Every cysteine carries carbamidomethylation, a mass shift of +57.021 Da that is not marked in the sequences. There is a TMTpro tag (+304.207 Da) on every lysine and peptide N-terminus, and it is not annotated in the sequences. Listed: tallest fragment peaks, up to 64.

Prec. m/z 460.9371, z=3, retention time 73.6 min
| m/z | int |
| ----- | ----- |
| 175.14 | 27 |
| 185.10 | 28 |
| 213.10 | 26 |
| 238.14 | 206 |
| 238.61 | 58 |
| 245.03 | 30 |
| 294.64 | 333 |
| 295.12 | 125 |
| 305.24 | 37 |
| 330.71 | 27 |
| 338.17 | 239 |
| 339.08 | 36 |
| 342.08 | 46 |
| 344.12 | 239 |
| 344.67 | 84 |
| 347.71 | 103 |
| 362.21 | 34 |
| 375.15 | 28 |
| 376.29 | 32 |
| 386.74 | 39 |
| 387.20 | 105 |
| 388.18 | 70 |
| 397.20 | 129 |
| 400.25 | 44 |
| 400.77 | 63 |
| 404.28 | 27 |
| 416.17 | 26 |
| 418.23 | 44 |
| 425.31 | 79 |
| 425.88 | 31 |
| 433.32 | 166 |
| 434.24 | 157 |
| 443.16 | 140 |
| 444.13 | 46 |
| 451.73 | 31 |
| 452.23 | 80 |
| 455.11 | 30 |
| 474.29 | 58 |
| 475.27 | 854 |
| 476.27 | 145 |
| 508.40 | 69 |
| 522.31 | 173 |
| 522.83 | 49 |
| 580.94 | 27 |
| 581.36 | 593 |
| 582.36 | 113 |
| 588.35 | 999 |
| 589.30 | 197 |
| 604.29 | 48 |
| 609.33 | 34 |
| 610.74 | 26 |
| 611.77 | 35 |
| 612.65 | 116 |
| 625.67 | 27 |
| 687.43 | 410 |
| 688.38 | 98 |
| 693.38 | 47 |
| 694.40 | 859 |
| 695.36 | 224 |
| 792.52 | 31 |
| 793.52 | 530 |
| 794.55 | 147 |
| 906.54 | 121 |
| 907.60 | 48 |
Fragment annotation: 175.14 y(1) +R, 338.17 y(2) +Y, 475.27 y(3) +H, 238.14 y(3)++, 588.35 y(4) +L, 294.64 y(4)++, 687.43 y(5) +V, 344.12 y(5)++, 400.77 y(6)++ +L, 474.29 y(7)++ +F, 581.36 b(2) +EF, 694.40 b(3) +L, 347.71 b(3)++, 793.52 b(4) +V, 397.20 b(4)++, 906.54 b(5) +L, 522.31 b(6)++ +H, 476.27 y(3) isotope, 582.36 b(2) isotope, 589.30 y(4) isotope, 688.38 y(5) isotope, 695.36 b(3) isotope, 794.55 b(4) isotope, 907.60 b(5) isotope
Sequence: EFLVLHYR
Reliability: 99%
Modifications: only the fixed ones | Monoisotopic mass: 1379.7886 Da | Matched intensity: 76% | Bond coverage: 7 of 7 | Protein's organism: Streptomyces formicae | Precursor neutral mass: 1379.789 Da | Order not shown by the fragments: none

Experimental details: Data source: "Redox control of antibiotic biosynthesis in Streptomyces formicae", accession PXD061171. Sample organism: Streptomyces formicae. Experimental condition: material: whole-cell biomass; medium: SFM agar; time: 5 days growth. Digest: trypsin. Instrument used: Orbitrap Eclipse. Fragmentation used: CID. Fragment m/z values are accurate only to about 0.5.